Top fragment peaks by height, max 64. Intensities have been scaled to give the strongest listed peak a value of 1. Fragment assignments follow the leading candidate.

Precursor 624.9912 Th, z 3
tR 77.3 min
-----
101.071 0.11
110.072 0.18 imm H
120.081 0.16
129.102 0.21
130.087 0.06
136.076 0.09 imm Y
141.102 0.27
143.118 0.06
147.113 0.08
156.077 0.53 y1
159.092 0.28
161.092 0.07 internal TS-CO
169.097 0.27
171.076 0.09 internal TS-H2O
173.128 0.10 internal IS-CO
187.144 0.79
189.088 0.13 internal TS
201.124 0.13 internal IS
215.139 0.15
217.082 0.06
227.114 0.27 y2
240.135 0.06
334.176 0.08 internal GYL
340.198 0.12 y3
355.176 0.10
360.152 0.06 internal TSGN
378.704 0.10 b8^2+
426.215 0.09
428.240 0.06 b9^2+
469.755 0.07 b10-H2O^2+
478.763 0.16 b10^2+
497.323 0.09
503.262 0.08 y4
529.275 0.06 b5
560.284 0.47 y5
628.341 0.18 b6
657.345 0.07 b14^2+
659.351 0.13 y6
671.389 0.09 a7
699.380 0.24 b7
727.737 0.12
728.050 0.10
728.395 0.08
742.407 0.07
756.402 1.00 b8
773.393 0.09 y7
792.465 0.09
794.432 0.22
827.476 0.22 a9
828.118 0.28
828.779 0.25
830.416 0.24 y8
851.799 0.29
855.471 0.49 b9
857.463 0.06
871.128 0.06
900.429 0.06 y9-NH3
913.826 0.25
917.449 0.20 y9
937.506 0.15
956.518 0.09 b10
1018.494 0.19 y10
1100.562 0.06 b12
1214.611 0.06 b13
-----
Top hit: DGRISVAGVTSGNVGYLAH, 0.99
Molecular formula: C80H129N25O27 | Source protein: Aspartate aminotransferase, mitochondrial (Got2, P05202) | Species: Mus musculus | Residues whose order the peaks leave open: D1-S5

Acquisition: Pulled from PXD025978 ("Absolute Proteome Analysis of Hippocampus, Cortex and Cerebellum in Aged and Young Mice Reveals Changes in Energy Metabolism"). Organism(s): Mus musculus. Recorded for this sample: strain: C57BL/10J; extract: SDS lysate, MED FASP LysC and trypsin digest. Proteins were cut into peptides with trypsin. Spectra were recorded on Q Exactive HF using HCD fragmentation.